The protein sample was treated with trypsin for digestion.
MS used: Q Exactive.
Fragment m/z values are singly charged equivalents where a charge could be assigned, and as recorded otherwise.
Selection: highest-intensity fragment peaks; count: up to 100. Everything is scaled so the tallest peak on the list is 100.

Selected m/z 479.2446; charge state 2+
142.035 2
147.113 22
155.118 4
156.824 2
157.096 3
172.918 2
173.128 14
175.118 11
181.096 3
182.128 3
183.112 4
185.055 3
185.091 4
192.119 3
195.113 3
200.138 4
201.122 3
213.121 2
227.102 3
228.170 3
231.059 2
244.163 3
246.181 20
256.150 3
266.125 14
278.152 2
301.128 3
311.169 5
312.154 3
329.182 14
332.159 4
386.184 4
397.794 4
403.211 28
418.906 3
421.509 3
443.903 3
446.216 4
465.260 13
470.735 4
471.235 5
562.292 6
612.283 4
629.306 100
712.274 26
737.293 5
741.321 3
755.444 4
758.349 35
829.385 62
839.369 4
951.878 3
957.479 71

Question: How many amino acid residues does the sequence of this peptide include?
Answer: 8 residues long.

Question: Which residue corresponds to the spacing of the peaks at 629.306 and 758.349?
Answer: Here the gap is 129.043, a match for glutamate (E) with its residue mass of 129.043.

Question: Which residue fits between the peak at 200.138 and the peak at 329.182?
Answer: The two peaks differ by 129.044; this matches glutamate (E), residue mass 129.043.

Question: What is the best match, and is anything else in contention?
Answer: KAEPEPMR (99%)

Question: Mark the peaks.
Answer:
y(1) +R	175.118
y(3) +PM	403.211
y(5) +PE	629.306
y(6) +E	758.349
y(7) +A	829.385
b(2) +KA	200.138
b(3) +E	329.182
y(3)-NH3	386.184
y(5)-NH3	612.283
y(6)-NH3	741.321
b(2)-H2O	182.128
b(2)-NH3	183.112
b(3)-H2O	311.169
b(3)-NH3	312.154
p-NH3++	470.735
p	957.479
int EP	227.102